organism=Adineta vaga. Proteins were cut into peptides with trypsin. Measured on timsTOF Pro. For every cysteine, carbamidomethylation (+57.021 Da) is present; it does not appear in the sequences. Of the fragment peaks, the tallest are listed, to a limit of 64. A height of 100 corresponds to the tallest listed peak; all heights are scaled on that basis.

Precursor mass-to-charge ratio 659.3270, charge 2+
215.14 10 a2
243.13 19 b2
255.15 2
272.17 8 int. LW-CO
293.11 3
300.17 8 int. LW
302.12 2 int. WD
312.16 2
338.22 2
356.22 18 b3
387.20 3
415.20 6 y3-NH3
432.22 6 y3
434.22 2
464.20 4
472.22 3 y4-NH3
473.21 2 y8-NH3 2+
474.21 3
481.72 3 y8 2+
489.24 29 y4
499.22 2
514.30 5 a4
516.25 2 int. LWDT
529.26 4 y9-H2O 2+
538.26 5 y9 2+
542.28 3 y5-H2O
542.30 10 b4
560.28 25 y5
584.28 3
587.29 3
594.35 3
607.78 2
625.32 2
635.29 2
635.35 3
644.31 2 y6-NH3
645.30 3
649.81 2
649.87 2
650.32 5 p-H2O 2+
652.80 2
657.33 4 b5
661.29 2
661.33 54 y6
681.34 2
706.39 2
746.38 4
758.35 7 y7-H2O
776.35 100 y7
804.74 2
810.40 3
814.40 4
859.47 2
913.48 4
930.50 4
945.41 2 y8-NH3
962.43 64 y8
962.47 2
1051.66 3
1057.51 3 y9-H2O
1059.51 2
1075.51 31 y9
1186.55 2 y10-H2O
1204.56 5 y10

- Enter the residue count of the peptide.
  It contains 11 residues.

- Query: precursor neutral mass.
  (m/z − 1.00728) × 2 = 1316.639 Da.

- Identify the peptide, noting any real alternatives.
  LELWDTAGQER
Match confidence: fairly high, 95%
Not ruled out: none close

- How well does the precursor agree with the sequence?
  Compared with the calculated m/z (659.3253), the error amounts to +2.6 ppm.

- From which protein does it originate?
  small monomeric GTPase (EDS130_LOCUS22341, A0A814SBM8, Adineta ricciae), residues 78 to 88; number of other genes with the same peptide: 12.